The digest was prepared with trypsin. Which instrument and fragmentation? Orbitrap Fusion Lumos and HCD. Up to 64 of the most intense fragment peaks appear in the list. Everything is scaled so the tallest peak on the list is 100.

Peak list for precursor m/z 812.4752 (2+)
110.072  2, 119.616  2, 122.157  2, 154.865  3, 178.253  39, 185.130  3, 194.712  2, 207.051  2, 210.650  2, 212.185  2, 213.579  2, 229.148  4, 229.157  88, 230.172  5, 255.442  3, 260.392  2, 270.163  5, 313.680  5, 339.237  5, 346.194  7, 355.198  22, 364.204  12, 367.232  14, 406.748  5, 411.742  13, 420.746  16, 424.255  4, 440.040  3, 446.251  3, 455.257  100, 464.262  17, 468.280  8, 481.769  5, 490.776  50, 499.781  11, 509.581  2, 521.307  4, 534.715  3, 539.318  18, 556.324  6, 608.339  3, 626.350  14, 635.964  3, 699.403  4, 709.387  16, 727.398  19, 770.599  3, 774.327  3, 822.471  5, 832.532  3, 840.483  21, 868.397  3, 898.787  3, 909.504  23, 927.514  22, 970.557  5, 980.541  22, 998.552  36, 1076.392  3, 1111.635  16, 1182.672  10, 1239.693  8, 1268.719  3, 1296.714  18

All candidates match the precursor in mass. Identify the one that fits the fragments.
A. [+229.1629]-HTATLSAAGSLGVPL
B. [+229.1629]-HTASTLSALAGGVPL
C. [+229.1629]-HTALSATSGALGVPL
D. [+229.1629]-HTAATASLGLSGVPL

Option B. Matched b and y ions by option: 7 for A, 16 for B, 8 for C and 6 for D.

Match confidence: almost certain, 99%
Interpreted peaks:
455.257: b7-H2O++
229.157: y2
490.776: b8-H2O++
998.552: b8
909.504: b7-H2O
980.541: b8-H2O
927.514: b7
840.483: b6
727.398: b5
1296.714: b12
539.318: b3
464.262: b7++
709.387: b5-H2O
1111.635: b9
367.232: b1
626.350: b4
499.781: b8++
1182.672: b10
468.280: b2
1239.693: b11
556.324: b9++
822.471: b6-H2O
339.237: a1
970.557: a8
230.172: intact tag
699.403: a5
521.307: b3-H2O
608.339: b4-H2O
185.130: internal AL
1268.719: a12
110.072: imm H